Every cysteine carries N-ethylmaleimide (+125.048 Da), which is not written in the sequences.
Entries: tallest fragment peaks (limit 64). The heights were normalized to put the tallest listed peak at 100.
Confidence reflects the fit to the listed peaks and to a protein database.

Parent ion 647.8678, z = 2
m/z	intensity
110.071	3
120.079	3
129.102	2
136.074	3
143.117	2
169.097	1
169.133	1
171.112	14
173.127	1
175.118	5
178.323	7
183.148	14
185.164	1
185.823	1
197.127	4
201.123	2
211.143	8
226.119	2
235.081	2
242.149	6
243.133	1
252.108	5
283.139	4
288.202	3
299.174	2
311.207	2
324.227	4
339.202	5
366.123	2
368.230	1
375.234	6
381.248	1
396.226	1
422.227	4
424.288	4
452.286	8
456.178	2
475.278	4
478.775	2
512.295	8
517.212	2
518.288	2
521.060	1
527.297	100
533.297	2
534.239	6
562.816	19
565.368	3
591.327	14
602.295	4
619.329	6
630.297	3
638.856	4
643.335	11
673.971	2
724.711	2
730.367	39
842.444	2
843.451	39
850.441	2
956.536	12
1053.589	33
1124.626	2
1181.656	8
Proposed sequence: IGAPILSMHSIR
Reliability: very high, 99%
Mods: none
Mass error: -1.3 ppm
Share of listed intensity explained: 82%
Stretches of unproven order: none
Assigned peaks: 110.07 (immonium H); 143.12 (a2); 169.10 (internal-AP); 171.11 (b2); 173.13 (internal-LS-CO); 175.12 (y1); 183.15 (internal-PI-CO); 201.12 (internal-LS); 211.14 (internal-PI); 226.12 (internal-GAP); 242.15 (b3); 288.20 (y2); 311.21 (a4); 324.23 (internal-PIL); 339.20 (b4); 375.23 (y3); 422.23 (y7^2+); 452.29 (b5); 478.78 (y8^2+); 512.30 (y4); 518.29 (y9-H2O^2+); 527.30 (y9^2+); 562.82 (y10^2+); 565.37 (b6); 591.33 (y11^2+); 638.86 (p-H2O^2+); 643.34 (y5); 730.37 (y6); 843.45 (y7); 956.54 (y8); 1053.59 (y9); 1124.63 (y10); 1181.66 (y11)

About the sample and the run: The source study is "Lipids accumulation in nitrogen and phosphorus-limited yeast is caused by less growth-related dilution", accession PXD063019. The study's record names Yarrowia lipolytica and Rhodotorula toruloides. The proteins underwent trypsin digestion. MS2 fragmentation method: HCD.